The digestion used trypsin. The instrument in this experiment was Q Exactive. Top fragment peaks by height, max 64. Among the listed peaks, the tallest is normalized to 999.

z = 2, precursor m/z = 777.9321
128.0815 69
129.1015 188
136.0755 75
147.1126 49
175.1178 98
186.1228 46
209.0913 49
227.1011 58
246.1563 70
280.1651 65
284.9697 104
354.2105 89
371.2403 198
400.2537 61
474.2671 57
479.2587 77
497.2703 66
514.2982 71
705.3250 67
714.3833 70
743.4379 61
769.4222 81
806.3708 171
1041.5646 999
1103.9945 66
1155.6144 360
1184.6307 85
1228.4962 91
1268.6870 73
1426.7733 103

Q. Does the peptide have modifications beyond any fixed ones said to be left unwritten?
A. No, nothing to report.

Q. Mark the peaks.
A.
ion	m/z
y1 +R	175.1178
y3 +PV	371.2403
y7	743.4379
y10 +PSN	1041.5646
y11 +N	1155.6144
y12 +I	1268.6870
y14 +GT	1426.7733
b2 +KG	186.1228
b4 +TI	400.2537
b5 +N	514.2982
b12	1184.6307
y3-NH3	354.2105
b5-NH3	497.2703
precursor-NH3++	769.4222

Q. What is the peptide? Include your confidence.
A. KGTINPSNSSVVPVR
Assignment confidence: 0.99
Other contenders: none

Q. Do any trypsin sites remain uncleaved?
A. 1 in total, after K1.

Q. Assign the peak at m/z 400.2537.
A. The ion observed at m/z 400.2537 is b4. It represents the first 4 residues (KGTI), charge 1+.

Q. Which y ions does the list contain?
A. y1, y3, y7, y10, y11, y12 and y14.

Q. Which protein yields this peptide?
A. Serine/threonine-protein kinase YPK1 (YPK1, P12688), residues 55 to 69.